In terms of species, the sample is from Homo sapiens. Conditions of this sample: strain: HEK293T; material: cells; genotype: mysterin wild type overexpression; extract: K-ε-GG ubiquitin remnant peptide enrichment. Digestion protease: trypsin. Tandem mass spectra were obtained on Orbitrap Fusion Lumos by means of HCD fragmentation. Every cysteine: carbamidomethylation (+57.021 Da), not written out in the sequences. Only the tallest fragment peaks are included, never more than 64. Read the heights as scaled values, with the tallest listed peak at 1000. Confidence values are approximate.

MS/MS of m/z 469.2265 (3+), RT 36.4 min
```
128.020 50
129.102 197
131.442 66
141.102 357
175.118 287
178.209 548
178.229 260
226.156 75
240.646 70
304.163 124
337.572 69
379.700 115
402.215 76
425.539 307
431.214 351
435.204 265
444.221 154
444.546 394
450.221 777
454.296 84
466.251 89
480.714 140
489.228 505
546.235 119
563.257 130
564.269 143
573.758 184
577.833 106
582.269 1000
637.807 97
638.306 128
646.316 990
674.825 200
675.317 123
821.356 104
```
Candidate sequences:
1) K(+114.04)WREEQMER: 0.99
Modified residues: a diglycine remnant of ubiquitin on K1
Molecular formula: C58H92N20O19S
Calculated mass: 1404.6568 Da
Mass error: +0.6 ppm
Explained intensity: 33%
Backbone bonds with an ion: 7 of 8
Protein: Clathrin light chain A (CLTA, P09496)
Position in protein: 112-120
Taxon: Homo sapiens
Order not fixed by the main ion series: none
Ion assignments: y1 = 175.118; y2 = 304.163; y3 = 435.204; y7-NH3²⁺ = 480.714; y7²⁺ = 489.228; y4-NH3 = 546.235; y4 = 563.257; y8-NH3²⁺ = 573.758; y8²⁺ = 582.269; y6 = 821.356